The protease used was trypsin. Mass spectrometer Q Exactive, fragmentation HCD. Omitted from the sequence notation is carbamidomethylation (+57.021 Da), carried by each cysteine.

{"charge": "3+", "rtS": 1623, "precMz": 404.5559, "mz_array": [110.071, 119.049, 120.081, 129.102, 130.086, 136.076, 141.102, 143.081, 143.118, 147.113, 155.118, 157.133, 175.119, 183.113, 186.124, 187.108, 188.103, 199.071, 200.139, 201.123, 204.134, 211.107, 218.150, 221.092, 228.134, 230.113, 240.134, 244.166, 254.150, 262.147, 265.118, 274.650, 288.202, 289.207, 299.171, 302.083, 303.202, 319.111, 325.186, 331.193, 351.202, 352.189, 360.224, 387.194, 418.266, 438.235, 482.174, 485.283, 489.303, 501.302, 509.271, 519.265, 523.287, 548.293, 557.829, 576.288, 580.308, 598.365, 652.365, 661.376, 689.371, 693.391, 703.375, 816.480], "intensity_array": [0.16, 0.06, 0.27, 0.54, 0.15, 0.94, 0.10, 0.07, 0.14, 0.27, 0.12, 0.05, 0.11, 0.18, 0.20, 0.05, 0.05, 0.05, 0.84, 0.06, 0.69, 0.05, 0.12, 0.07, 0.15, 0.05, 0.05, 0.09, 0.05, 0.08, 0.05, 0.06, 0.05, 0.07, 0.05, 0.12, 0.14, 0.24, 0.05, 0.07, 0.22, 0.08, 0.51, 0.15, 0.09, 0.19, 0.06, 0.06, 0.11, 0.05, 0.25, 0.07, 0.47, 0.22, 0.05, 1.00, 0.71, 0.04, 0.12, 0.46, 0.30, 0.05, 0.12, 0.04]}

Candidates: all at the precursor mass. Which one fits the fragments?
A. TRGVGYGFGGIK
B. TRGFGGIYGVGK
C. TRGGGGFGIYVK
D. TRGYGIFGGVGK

Candidate B.

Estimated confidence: secure
Peaks accounted for:
120.081 → imm(F)
129.102 → y(1)-H2O
130.086 → y(1)-NH3
136.076 → imm(Y)
147.113 → y(1)
186.124 → y(2)-H2O
187.108 → y(2)-NH3
204.134 → y(2)
221.092 → internal YG
228.134 → internal GGI
262.147 → y(5)²⁺
303.202 → y(3)
360.224 → y(4)
519.265 → b(5)
523.287 → y(5)
548.293 → a(6)
576.288 → b(6)
661.376 → a(7)
689.371 → b(7)
693.391 → y(7)